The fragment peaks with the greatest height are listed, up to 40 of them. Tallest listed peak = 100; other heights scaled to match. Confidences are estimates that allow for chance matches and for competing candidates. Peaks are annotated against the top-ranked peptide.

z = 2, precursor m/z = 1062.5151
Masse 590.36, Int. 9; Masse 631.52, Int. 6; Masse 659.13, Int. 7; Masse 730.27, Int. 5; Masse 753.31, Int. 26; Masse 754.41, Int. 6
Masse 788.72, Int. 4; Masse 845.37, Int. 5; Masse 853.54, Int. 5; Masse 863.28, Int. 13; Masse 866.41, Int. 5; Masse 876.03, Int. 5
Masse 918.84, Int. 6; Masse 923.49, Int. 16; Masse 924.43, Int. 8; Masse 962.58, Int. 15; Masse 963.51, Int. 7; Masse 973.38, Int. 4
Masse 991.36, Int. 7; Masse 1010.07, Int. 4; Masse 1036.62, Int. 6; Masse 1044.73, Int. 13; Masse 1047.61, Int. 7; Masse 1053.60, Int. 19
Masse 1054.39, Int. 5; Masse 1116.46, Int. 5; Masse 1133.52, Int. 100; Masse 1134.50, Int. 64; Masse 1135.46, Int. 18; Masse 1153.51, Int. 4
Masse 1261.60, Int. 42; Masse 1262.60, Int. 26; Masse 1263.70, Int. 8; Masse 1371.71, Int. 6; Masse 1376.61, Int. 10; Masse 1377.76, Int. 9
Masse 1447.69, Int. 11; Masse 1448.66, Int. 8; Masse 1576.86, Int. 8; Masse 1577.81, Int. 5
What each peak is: y6 590.36 | y7 753.31 | y8 866.41 | y9 923.49 | y10 1036.62 | y11 1133.52 | y12 1261.60 | y12(2+) 631.52 | y13 1376.61 | y14 1447.69 | y15 1576.86 | y16(2+) 853.54 | y17(2+) 918.84 | y18(2+) 962.58 | b8 863.28 | b9 991.36 | b13 1371.71 | y11-17 1116.46 | y19-18(2+) 1010.07 | b6-18 659.13 | b7-18 730.27 | b8-18 845.37 | b9-18 973.38 | precursor-18(2+) 1053.60 | y7 isotope 754.41 | y9 isotope 924.43 | y11 isotope 1134.50 | y12 isotope 1262.60 | y13 isotope 1377.76 | y14 isotope 1448.66 | y15 isotope 1577.81
Possible peptides:
- SLSMEEADKPLGIYSSSPGR (0.99)
PTMs: none | Molecular formula: C90H146N24O33S | Error: -2.3 ppm | Intensity explained: 87% | Backbone bonds with an ion: 13 of 19 | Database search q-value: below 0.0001

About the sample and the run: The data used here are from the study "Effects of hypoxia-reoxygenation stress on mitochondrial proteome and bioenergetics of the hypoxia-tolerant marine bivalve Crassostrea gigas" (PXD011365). The sample originates from Magallana gigas. Sample conditions: material: gill mitochondria; extract: phosphoprotein-enriched mitochondrial proteins. Protease used: trypsin. Fragments were measured at unit resolution, so match them within 0.5 m/z.